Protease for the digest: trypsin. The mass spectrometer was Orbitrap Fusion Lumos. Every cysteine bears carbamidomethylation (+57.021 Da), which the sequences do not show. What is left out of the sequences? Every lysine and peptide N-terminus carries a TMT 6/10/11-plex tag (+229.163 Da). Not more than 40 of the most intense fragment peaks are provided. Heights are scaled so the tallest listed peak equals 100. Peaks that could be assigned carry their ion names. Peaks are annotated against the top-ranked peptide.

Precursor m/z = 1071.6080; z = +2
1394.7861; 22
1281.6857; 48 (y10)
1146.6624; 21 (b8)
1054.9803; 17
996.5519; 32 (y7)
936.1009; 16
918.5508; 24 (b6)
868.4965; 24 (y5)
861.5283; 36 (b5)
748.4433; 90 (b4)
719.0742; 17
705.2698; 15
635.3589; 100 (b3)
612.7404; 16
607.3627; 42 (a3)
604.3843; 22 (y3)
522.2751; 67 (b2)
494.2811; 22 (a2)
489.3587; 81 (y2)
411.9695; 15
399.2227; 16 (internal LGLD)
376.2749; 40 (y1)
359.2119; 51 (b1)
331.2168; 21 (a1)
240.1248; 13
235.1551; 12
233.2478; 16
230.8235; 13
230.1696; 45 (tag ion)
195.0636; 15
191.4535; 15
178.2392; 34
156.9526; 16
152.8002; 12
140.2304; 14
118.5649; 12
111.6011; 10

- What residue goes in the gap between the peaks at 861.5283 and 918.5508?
  The gap comes to 57.0225. The residue that fits is glycine (G), residue mass 57.0215.

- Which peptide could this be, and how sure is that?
  1. EYLILGLDGATYDLK (very strong)

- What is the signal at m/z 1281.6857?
  The peak at m/z 1281.6857 is assigned to y10, which represents the last 10 residues (GLDGATYDLK), charge 1+.

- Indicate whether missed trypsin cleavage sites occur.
  None present.